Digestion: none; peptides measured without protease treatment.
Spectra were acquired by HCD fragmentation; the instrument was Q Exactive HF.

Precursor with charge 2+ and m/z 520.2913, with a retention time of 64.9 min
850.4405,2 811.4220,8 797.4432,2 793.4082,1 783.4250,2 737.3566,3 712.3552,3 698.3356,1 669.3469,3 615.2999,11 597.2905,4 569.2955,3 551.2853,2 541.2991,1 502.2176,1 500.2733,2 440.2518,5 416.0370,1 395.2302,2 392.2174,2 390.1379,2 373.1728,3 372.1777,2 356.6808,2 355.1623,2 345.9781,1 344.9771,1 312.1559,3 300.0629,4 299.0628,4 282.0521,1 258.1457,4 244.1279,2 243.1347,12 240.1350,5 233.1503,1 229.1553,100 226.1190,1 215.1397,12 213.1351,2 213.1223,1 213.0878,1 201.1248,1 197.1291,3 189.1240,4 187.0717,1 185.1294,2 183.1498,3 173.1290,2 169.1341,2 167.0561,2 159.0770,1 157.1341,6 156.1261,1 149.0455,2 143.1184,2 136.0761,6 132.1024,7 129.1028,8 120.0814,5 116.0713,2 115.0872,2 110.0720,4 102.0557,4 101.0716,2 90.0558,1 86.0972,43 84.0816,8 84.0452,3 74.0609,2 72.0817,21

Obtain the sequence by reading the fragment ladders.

From precursor m/z 520.2913 and charge 2+, the neutral mass comes to 1038.568 Da.

We read the y series from the C-terminus, starting from water plus a proton (19.018):
y1 132.1024: +113.0846 = L/I
y2 229.1553: +97.0529 = P
y? 797.4432: +568.2879 = residues not identified by this step
Between the last y ion and the whole peptide (MH+): 242.13 = a gap (could be E + L/I, or K + N, in either order)

b ladder, starting at 1.007 for a proton, read from the N-terminus:
b2 243.1347: +242.1274 = a gap (could be E + L/I, or K + N, in either order)
b3 372.1777: +129.0430 = E
b4 500.2733: +128.0956 = K
b5 615.2999: +115.0266 = D
b6 712.3552: +97.0553 = P
b7 811.4220: +99.0668 = V
Going from the last b ion to the whole peptide (MH+ minus water): 210.14 = a gap (could be L/I + P, in either order)

These singly charged ions give only part of the sequence: <242.1274>EKDPVPL. Each L may be isoleucine.

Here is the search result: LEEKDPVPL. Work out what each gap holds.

242.1274 Da is LE, whose residues add up to 242.127.
The peptide's calculated mass is 1038.560 Da.

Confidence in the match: near certain, 99%
Ion assignments:
imm V 72.08
imm E-H2O 84.05
imm K-NH3 84.08
imm L/I 86.10
imm E 102.06
y1 132.10
int(PV-CO) 169.13
int(PV) 197.13
int(DP) 213.09
a2 215.14
y2 229.16
int(EK-H2O) 240.14
b2 243.13
int(KD) 244.13
int(EK) 258.15
int(DPV) 312.16
int(EKD-H2O) 355.16
b6++ 356.68
b3 372.18
int(EKD) 373.17
int(KDPV) 440.25
b4 500.27
int(EEKD) 502.22
b5-H2O 597.29
b5 615.30
b6 712.36
a7 783.43
b7-H2O 793.41
y7 797.44
b7 811.42